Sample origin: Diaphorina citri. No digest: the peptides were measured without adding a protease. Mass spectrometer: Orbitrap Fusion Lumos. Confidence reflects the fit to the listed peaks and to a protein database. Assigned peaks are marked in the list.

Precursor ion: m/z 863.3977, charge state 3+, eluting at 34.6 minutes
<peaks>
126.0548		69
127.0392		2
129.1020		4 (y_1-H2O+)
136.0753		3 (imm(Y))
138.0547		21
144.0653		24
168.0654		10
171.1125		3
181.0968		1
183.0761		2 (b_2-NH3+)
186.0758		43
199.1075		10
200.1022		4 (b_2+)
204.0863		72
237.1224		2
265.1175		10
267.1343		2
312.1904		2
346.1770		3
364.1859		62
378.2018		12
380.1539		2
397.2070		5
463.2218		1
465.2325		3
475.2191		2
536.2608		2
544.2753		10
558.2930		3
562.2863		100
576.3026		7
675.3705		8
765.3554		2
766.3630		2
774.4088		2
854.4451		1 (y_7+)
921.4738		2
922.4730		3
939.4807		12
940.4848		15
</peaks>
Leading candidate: AQYSDLDYADVDYKSYGPINYK
Estimated probability: 60%
Next best: other (prob. 40%)